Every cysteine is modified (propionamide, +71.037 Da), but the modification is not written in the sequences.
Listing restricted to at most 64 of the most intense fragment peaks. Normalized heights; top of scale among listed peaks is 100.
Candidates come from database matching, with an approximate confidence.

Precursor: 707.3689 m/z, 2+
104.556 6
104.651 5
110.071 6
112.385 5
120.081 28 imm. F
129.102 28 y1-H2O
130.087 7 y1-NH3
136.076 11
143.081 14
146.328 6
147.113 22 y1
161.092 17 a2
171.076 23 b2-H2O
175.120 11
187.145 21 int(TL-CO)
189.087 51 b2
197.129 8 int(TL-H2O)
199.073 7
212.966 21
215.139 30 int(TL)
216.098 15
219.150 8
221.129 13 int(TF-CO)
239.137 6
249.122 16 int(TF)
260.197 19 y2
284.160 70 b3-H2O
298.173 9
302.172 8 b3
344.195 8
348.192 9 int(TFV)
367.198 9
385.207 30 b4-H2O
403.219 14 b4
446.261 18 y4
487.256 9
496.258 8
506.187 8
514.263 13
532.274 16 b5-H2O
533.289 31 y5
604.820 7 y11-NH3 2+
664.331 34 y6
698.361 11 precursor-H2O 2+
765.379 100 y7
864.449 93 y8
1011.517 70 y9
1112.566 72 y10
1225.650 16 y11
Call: STLTFVTMSGELK
How sure: secure, 99%
Elemental formula: C62H104N14O21S | Precursor mass error: +0.8 ppm | Matched intensity: 83% | Backbone bonds with an ion: 10 of 12 | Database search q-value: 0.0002 | Observed mass: 1412.723 Da | Specificity: one end was not made by the enzyme | Residues whose order the peaks leave open: S1-T2, G10-E11

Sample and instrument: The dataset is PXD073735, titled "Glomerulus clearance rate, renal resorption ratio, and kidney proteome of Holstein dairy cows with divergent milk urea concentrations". Taxon: Bos taurus. Kidney cortex and medulla powder was lysed, separated by SDS-PAGE, and each lane cut into 10 slices for in-gel trypsin digestion. Peptides were run on EASY-nLC 1200 C18 nanoLC with a Q Exactive HF Orbitrap; slice data merged per animal. Proteins were proteolysed with trypsin. The spectra were recorded on Q Exactive HF.